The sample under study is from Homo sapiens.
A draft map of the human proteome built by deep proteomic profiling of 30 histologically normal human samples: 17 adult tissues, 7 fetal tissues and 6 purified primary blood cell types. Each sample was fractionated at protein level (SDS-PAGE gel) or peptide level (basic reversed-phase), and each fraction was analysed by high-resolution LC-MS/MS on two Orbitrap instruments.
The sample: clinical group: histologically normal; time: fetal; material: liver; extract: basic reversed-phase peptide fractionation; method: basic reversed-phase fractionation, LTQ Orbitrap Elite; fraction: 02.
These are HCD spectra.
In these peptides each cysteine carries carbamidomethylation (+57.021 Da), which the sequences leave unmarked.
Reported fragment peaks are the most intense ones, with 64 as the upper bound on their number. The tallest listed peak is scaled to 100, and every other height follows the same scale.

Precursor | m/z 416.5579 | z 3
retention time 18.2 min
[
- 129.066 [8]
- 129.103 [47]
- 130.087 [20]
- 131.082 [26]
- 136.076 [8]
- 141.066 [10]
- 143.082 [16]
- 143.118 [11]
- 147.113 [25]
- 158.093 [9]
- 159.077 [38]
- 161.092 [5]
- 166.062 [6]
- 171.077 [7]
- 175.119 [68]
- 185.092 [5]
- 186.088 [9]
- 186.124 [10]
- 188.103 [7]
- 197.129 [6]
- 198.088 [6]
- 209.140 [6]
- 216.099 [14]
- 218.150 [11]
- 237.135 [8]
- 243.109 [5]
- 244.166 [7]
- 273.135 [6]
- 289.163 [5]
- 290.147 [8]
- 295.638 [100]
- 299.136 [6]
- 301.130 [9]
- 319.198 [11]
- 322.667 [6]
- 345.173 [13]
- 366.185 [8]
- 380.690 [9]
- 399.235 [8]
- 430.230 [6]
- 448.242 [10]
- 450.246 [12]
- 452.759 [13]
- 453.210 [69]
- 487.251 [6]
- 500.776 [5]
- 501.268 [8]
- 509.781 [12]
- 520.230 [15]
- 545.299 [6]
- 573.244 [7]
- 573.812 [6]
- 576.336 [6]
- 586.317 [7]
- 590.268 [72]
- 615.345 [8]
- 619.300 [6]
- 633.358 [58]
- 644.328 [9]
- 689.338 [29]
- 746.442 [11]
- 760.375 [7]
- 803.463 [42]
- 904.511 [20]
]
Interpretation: TGANTGIGKETAK - 99%
Modified residues: none
Molecular formula: C51H90N16O20
Cleavages seen: 12 of 12
Protein: Retinol dehydrogenase 11 (RDH11, Q8TC12)
Labelled peaks:
[
- 129.066 [8] ?
- 129.103 [47] y_1-H2O
- 130.087 [20] y_1-NH3
- 131.082 [26] a_2
- 136.076 [8] ?
- 141.066 [10] b_2-H2O
- 143.082 [16] ?
- 143.118 [11] ?
- 147.113 [25] y_1
- 158.093 [9] ?
- 159.077 [38] b_2
- 161.092 [5] ?
- 166.062 [6] ?
- 171.077 [7] ?
- 175.119 [68] ?
- 185.092 [5] ?
- 186.088 [9] ?
- 186.124 [10] ?
- 188.103 [7] ?
- 197.129 [6] ?
- 198.088 [6] ?
- 209.140 [6] ?
- 216.099 [14] ?
- 218.150 [11] y_2
- 237.135 [8] ?
- 243.109 [5] internal-GAN
- 244.166 [7] ?
- 273.135 [6] ?
- 289.163 [5] ?
- 290.147 [8] ?
- 295.638 [100] ?
- 299.136 [6] ?
- 301.130 [9] ?
- 319.198 [11] y_3
- 322.667 [6] ?
- 345.173 [13] ?
- 366.185 [8] ?
- 380.690 [9] ?
- 399.235 [8] ?
- 430.230 [6] y_4-H2O
- 448.242 [10] y_4
- 450.246 [12] ?
- 452.759 [13] y_9++
- 453.210 [69] ?
- 487.251 [6] ?
- 500.776 [5] y_10-H2O++
- 501.268 [8] y_10-NH3++
- 509.781 [12] y_10++
- 520.230 [15] ?
- 545.299 [6] y_11++
- 573.244 [7] ?
- 573.812 [6] y_12++
- 576.336 [6] y_5
- 586.317 [7] ?
- 590.268 [72] ?
- 615.345 [8] y_6-H2O
- 619.300 [6] ?
- 633.358 [58] y_6
- 644.328 [9] ?
- 689.338 [29] ?
- 746.442 [11] y_7
- 760.375 [7] ?
- 803.463 [42] y_8
- 904.511 [20] y_9
]